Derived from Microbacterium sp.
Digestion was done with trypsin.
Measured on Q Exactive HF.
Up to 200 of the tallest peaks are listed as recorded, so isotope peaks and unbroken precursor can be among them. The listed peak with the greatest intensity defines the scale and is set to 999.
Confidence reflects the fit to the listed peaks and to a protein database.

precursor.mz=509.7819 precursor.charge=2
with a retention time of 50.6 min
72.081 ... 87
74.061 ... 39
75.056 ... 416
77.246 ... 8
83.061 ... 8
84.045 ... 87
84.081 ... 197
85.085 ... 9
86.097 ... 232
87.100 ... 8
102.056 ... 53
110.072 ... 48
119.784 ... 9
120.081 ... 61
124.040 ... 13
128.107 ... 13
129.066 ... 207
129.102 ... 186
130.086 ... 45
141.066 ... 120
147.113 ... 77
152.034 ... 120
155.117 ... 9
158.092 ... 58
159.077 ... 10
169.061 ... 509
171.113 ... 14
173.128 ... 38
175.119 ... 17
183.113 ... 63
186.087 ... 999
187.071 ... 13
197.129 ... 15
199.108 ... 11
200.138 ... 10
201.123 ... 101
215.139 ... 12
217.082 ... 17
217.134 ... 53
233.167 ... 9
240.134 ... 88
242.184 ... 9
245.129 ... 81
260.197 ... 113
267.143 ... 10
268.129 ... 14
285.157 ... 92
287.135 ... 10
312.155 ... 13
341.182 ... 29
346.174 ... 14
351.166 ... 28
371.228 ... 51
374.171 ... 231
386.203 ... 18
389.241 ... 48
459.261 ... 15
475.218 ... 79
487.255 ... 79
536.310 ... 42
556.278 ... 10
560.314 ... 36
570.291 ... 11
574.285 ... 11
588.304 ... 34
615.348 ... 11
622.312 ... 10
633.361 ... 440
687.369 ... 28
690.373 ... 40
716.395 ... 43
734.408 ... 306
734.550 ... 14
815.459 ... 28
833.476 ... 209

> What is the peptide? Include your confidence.
GQVTPFELK
ID confidence: very high, 99%
Alternative assignments: n/a

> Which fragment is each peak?
imm. V	72.081
imm. T	74.061
imm. E-H2O	84.045
imm. K-NH3	84.081
imm. K-NH3 isotope	85.085
imm. L/I	86.097
imm. L/I isotope	87.100
imm. E	102.056
imm. F	120.081
y1-H2O	129.102
y1-NH3	130.086
y1	147.113
a2	158.092
b2-NH3	169.061
int. TP-CO	171.113
int. VT-CO	173.128
int. VT-H2O	183.113
b2	186.087
int. TP	199.108
int. VT	201.123
int. PF-CO	217.134
y2-H2O	242.184
int. PF	245.129
y2	260.197
b3-H2O	267.143
b3-NH3	268.129
b3	285.157
int. TPF	346.174
y3-H2O	371.228
int. PFE	374.171
b4	386.203
y3	389.241
int. TPFE	475.218
int. PFEL	487.255
y4	536.310
y5-H2O	615.348
y5	633.361
y6-H2O	716.395
y6	734.408
y7-H2O	815.459
y7	833.476

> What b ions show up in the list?
b2, b3 and b4.

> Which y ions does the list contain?
y1, y2, y3, y4, y5, y6 and y7.

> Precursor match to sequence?
-0.2 ppm, based on a calculated m/z of 509.7820.

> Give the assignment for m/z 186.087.
Ion: b2. m/z: 186.087. Corresponds to the first 2 residues (GQ), charge 1+.